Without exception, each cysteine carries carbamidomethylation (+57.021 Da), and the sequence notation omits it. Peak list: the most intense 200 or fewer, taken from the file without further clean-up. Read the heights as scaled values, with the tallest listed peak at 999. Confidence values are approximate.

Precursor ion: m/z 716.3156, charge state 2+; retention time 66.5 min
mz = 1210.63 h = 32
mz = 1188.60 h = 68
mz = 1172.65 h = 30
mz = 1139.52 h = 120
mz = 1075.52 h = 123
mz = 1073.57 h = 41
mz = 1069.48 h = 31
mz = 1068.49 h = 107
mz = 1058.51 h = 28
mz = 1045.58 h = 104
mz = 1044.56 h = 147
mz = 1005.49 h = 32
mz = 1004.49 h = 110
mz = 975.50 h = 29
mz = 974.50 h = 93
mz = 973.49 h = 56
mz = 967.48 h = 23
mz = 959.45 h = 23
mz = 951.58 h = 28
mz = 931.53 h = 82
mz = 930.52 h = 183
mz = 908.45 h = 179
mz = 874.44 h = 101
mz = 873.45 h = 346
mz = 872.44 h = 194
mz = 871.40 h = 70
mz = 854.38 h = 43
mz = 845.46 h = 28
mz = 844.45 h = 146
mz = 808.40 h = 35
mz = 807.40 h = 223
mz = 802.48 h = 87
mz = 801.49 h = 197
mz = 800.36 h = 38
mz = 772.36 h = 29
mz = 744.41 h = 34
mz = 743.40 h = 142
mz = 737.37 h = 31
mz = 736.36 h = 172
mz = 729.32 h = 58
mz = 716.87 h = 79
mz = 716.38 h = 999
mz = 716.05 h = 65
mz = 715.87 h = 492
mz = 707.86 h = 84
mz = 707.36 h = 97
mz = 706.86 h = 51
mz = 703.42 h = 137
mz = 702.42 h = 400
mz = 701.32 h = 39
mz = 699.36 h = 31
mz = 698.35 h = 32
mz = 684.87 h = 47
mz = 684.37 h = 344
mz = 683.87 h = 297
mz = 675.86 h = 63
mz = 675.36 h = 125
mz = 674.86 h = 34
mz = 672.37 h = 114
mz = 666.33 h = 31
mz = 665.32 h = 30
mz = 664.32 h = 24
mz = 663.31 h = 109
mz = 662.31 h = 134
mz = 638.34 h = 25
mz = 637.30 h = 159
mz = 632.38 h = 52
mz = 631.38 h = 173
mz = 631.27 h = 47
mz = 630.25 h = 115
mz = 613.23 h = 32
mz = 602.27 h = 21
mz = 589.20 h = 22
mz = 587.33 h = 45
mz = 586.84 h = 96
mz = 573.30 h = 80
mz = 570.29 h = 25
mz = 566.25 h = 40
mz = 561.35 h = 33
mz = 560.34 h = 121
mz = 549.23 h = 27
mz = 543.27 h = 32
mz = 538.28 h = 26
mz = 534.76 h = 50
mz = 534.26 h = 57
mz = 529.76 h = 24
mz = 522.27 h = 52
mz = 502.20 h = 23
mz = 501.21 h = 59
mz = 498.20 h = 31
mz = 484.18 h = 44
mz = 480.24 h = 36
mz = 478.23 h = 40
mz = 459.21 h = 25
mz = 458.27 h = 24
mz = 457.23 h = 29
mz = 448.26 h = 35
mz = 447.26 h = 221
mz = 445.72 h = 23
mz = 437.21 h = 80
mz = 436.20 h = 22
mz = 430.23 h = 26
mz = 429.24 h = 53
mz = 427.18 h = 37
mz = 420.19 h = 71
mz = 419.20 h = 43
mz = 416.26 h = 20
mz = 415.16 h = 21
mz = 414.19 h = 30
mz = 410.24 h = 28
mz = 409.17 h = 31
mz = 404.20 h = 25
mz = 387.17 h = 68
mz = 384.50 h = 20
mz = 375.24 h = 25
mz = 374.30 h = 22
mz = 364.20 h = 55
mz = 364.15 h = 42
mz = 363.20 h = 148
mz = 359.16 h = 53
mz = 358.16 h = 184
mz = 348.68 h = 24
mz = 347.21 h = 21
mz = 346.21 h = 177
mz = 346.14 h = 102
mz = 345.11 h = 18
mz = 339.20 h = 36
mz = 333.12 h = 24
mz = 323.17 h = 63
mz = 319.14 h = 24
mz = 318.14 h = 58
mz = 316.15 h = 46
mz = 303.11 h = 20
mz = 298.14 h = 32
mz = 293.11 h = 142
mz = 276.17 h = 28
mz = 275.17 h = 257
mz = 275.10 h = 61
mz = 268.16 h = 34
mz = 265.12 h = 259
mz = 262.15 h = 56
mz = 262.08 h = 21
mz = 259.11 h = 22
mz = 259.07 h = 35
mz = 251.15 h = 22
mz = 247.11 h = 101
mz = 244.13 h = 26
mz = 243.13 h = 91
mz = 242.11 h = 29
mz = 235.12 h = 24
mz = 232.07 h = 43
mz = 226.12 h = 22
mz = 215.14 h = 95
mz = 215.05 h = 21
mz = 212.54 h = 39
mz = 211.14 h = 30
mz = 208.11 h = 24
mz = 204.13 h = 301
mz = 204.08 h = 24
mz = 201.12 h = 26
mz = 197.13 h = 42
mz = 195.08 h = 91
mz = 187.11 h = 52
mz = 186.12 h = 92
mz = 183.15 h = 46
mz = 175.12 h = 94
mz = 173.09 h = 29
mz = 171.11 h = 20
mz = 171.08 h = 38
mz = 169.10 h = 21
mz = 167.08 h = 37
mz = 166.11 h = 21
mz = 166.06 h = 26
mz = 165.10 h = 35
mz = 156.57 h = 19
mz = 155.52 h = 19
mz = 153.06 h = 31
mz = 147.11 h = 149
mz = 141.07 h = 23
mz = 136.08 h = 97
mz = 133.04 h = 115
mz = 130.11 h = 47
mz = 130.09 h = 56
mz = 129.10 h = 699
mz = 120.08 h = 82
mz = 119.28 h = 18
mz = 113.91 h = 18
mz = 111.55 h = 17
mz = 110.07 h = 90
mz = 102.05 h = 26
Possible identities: {"EYACTAVDM[Oxidation]ISR": "99%"}
Mods: oxidation on M9
Molecular formula: C58H94N16O22S2
Calculated monoisotopic mass: 1430.6170 Da
Precursor error: -0.2 ppm
Share of listed intensity explained: 20%
Cleavages seen: 10 of 11
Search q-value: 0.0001
From protein: Glycerol-3-phosphate dehydrogenase, mitochondrial (Gpd2, Q64521)
Position in protein: 543-554
Organism: Mus musculus
Neutral mass: 1430.617 Da
Stretches of unproven order: E1-Y2
Fragment assignments: 265.12 [a2], 807.40 [y7], 908.45 [y8], 736.36 [y6], 637.30 [y5], 844.45 [y8-CH4SO], 743.40 [y7-CH4SO], 293.11 [b2], 1075.52 [y10-CH4SO], 1139.52 [y10], 133.04 [immonium C(cam)], 672.37 [y6-CH4SO], 1004.49 [y9-CH4SO], 1068.49 [y9], 346.14 [b3-H2O], 136.08 [immonium Y], 175.12 [y1], 573.30 [y5-CH4SO], 275.10 [b2-H2O], 262.15 [y2], 522.27 [y4], 364.15 [b3], 808.40 [y7 13C], 744.41 [y7-CH4SO 13C], 1005.49 [y9-CH4SO 13C], 1069.48 [y9 13C], 737.37 [y6 13C], 845.46 [y8-CH4SO 13C], 102.05 [a1], 375.24 [y3], 458.27 [y4-CH4SO], 445.72 [y8-H2O^2]
Further peaks fit a co-eluting peptide: IEDVTPIPSDSTR [z=2] - 243.13 [b2], 358.16 [b3], 363.20 [y3], 457.23 [b4], 662.31 [y6], 872.44 [y8], 973.49 [y9]

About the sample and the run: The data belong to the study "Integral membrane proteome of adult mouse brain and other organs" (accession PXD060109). The sample was sourced from Mus musculus. Membrane preparations extracted with 100 mM Na2CO3 pH 11, pellets solubilized in ComplexioLyte91, short SDS-PAGE, in-gel tryptic digestion; nanoLC C18 reversed-phase, LTQ Orbitrap XL (also Q Exactive HF-X), label-free quantification. Recorded for this sample: genotype: wild type; material: intestine; extract: integral membrane fraction (carbonate-extracted); time: adult. The protein sample was treated with trypsin for digestion.